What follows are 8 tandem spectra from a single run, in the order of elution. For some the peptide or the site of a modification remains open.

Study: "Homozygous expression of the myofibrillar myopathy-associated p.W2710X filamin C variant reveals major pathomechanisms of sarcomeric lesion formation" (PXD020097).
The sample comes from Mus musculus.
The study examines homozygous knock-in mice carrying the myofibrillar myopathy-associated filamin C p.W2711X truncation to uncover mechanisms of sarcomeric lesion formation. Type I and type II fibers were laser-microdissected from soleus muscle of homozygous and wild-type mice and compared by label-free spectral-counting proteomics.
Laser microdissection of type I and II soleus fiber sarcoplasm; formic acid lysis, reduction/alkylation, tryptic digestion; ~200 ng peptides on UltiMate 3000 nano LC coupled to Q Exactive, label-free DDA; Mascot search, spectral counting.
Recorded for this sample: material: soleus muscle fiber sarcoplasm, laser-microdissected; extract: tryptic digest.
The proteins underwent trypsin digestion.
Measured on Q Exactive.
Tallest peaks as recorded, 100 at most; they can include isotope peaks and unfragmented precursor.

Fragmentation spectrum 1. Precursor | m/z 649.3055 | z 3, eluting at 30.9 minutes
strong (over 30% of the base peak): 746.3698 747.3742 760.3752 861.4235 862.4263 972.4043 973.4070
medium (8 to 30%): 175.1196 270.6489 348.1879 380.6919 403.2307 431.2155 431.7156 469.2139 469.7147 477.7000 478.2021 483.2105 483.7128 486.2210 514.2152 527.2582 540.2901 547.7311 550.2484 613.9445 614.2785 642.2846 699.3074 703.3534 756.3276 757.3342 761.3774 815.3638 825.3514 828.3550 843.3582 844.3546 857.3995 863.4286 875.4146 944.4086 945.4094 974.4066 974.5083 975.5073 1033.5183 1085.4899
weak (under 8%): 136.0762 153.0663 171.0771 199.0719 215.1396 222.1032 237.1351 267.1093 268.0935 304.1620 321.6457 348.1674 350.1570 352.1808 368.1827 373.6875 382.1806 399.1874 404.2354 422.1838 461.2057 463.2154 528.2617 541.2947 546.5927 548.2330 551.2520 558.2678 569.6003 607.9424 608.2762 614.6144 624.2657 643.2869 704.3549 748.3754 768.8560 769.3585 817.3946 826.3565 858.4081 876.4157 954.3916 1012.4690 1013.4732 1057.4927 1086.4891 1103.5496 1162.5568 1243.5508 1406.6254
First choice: (cam)-RPTDDGGSEITGYHVER (favoured, 65%)
Labelled peaks: 972.4043 = b9 | 861.4235 = y7 | 760.3752 = y6 | 862.4263 = y7 isotope | 973.4070 = b9 isotope | 756.3276 = b7 | 843.3582 = b8 | 540.2901 = y4 | 825.3514 = b8-H2O | 642.2846 = b5 | 944.4086 = a9 | 431.2155 = y7(2+) | 974.5083 = y8 | 761.3774 = y6 isotope | 270.6489 = y4(2+) | 527.2582 = b4 | 403.2307 = y3 | 380.6919 = y6(2+) | 477.7000 = b9-H2O(2+) | 175.1196 = y1 | 844.3546 = b8 isotope | 1085.4899 = b10 | 757.3342 = b7 isotope | 975.5073 = y8 isotope | 863.4286 = y7 2nd isotope | 703.3534 = y5 | 699.3074 = b6 | 815.3638 = a8 | 478.2021 = b9-H2O(2+) isotope | 974.4066 = b9 2nd isotope | 431.7156 = y7(2+) isotope | 945.4094 = a9 isotope | 136.0762 = immonium Y | 304.1620 = y2 | 704.3549 = y5 isotope | 643.2869 = b5 isotope | 826.3565 = b8-H2O isotope | 1406.6254 = b13 | 541.2947 = y4 isotope | 954.3916 = b9-H2O | 237.1351 = int(HV) | 1243.5508 = b12 | 350.1570 = b6(2+) | 422.1838 = b8(2+) | 528.2617 = b4 isotope | 321.6457 = b5(2+) | 1103.5496 = y9 | 352.1808 = y5(2+) | 215.1396 = int(IT) | 1057.4927 = a10 | 404.2354 = y3 isotope | 1086.4891 = b10 isotope

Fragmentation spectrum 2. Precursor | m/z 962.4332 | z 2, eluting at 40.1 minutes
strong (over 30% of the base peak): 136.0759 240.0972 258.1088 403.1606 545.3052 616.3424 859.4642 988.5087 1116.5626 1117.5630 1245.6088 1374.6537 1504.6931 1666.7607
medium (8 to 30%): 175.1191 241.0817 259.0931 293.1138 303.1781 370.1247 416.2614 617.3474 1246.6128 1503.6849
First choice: EQYEEEQESK(fo)AELQR (probable, 90%)
Taxon: Mus musculus
Order not shown by the fragments: E1-Q2, S9-K10
Labelled peaks: 988.5087 = y8 | 859.4642 = y7 | 1116.5626 = y9 | 1245.6088 = y10 | 1374.6537 = y11 | 616.3424 = y5 | 545.3052 = y4 | 136.0759 = immonium Y | 1117.5630 = y9 isotope | 258.1088 = b2 | 403.1606 = b3-H2O | 1666.7607 = y13 | 1504.6931 = y12 isotope | 240.0972 = b2-H2O | 241.0817 = b2-NH3 | 416.2614 = y3 | 1503.6849 = y12 | 303.1781 = y2 | 1246.6128 = y10 isotope | 293.1138 = int(YE) | 617.3474 = y5 isotope | 259.0931 = int(EE) | 175.1191 = y1

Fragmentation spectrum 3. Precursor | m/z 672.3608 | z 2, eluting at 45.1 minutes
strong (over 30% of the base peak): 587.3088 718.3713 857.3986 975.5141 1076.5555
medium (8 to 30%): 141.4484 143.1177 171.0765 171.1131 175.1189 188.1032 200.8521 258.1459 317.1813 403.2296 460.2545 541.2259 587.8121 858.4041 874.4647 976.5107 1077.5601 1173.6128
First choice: VAPTTK(fo)TVDLDR (probable, 90%)
Taxon: Mus musculus
Order not shown by the fragments: V1-A2, T7-D9, L10-D11
Labelled peaks: 975.5141 = y8 | 718.3713 = y6 | 587.3088 = y10(2+) | 1076.5555 = y9 | 874.4647 = y7 | 1077.5601 = y9 isotope | 1173.6128 = y10 | 175.1189 = y1 | 171.1131 = b2 | 403.2296 = y3 | 976.5107 = y8 isotope | 587.8121 = y10(2+) isotope | 258.1459 = int(TK(fo)) | 143.1177 = a2

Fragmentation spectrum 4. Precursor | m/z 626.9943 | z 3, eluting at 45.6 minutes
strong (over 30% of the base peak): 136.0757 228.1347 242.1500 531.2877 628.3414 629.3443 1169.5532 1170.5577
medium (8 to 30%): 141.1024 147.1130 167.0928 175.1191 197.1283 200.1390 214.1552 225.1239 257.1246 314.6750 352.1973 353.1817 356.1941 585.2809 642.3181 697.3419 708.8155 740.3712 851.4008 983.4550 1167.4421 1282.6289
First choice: VQQLQISVDQH(cam)GDNLK (outside chance, 30%)
Labelled peaks: 1169.5532 = y10 | 228.1347 = b2 | 1170.5577 = y10 isotope | 242.1500 = int(QL) | 983.4550 = y8 | 585.2809 = y10(2+) | 740.3712 = y6 | 1282.6289 = y11 | 214.1552 = int(QL-CO) | 257.1246 = int(QQ) | 356.1941 = b3 | 851.4008 = y7-NH3 | 697.3419 = y12-NH3(2+) | 200.1390 = a2 | 147.1130 = y1

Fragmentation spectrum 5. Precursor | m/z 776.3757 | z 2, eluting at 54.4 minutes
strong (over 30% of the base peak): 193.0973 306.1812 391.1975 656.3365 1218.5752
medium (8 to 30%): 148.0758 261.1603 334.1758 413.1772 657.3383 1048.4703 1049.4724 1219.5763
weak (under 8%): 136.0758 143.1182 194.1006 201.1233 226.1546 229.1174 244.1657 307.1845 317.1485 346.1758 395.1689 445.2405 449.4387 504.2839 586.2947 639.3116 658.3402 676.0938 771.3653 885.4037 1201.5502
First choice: (cam)-YLGLYNDPNSNPK (favoured, 70%)
Labelled peaks: 193.0973 = a1 | 306.1812 = a2 | 656.3365 = y6 | 391.1975 = b3 | 1218.5752 = y11 | 1048.4703 = y9 | 334.1758 = b2 | 657.3383 = y6 isotope | 1219.5763 = y11 isotope | 1049.4724 = y9 isotope | 413.1772 = int(PNSN) | 307.1845 = a2 isotope | 445.2405 = y4 | 885.4037 = y8 | 1201.5502 = y11-NH3 | 136.0758 = immonium Y | 194.1006 = a1 isotope | 658.3402 = y6 2nd isotope | 226.1546 = y2-H2O | 771.3653 = y7 | 244.1657 = y2 | 504.2839 = b4 | 639.3116 = y6-NH3

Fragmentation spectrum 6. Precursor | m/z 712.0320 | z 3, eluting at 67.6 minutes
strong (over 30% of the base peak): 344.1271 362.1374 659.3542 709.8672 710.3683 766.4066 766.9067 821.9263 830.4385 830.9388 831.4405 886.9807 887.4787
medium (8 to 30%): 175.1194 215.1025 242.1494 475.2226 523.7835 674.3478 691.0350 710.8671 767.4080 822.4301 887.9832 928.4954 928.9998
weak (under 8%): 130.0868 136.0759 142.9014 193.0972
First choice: (fo)-SVM(ox)LQIAATELEKEESRR (outside chance, 25%) / S(fo)VM(ox)LQIAATELEKEESRR (outside chance, 10%)
The site of the modification is ambiguous.
Labelled peaks for the first candidate: 830.4385 = y14(2+) | 766.4066 = y13(2+) | 830.9388 = y14(2+) isotope | 886.9807 = y15(2+) | 344.1271 = b3-H2O | 887.4787 = y15(2+) isotope | 710.3683 = y12(2+) isotope | 766.9067 = y13(2+) isotope | 709.8672 = y12(2+) | 821.9263 = y14-NH3(2+) | 362.1374 = b3 | 831.4405 = y14(2+) 2nd isotope | 887.9832 = y15(2+) 2nd isotope | 767.4080 = y13(2+) 2nd isotope | 674.3478 = y11(2+) | 175.1194 = y1 | 822.4301 = y14-NH3(2+) isotope | 215.1025 = b2 | 242.1494 = int(LQ) | 710.8671 = y12(2+) 2nd isotope | 475.2226 = b4 | 523.7835 = y8(2+)

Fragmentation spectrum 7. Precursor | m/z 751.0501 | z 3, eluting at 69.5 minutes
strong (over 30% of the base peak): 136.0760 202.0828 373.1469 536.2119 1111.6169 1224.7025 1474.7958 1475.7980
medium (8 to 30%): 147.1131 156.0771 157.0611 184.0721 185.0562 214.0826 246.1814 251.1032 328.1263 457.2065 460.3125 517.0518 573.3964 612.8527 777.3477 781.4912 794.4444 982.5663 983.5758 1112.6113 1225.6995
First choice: (cam)-SGGNYQISYLENSAHLTIVK (favoured, 75%)
Labelled peaks: 136.0760 = immonium Y | 1474.7958 = y13 | 1111.6169 = y10 | 1475.7980 = y13 isotope | 202.0828 = b2 | 1224.7025 = y11 | 373.1469 = b4 | 536.2119 = b5 | 777.3477 = b7 | 794.4444 = y14(2+) | 1112.6113 = y10 isotope | 612.8527 = y11(2+) | 1225.6995 = y11 isotope | 982.5663 = y9 | 781.4912 = y7 | 251.1032 = int(SY) | 983.5758 = y9 isotope | 246.1814 = y2 | 460.3125 = y4 | 573.3964 = y5 | 184.0721 = b2-H2O | 147.1131 = y1

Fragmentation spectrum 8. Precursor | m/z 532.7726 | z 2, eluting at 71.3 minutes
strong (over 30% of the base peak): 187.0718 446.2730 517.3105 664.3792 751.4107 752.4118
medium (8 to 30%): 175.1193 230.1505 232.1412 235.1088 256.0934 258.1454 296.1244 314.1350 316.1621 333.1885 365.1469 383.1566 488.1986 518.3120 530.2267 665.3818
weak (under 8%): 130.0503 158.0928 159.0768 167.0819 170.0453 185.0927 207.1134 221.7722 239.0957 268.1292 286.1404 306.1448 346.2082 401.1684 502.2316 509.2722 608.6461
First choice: (fo)-VGESFALTGR (probable, 90%)
Taxon: Mus musculus
Order not shown by the fragments: V1-G2
Labelled peaks: 517.3105 = y5 | 751.4107 = y7 | 664.3792 = y6 | 446.2730 = y4 | 187.0718 = int(GE) | 752.4118 = y7 isotope | 333.1885 = y3 | 383.1566 = b4-H2O | 665.3818 = y6 isotope | 314.1350 = b3 | 518.3120 = y5 isotope | 530.2267 = b5-H2O | 232.1412 = y2 | 296.1244 = b3-H2O | 316.1621 = y3-NH3 | 235.1088 = int(SF) | 175.1193 = y1 | 306.1448 = int(SFA) | 401.1684 = b4 | 207.1134 = int(SF-CO) | 158.0928 = y1-NH3 | 286.1404 = a3 | 167.0819 = b2-H2O | 159.0768 = int(TG) | 185.0927 = b2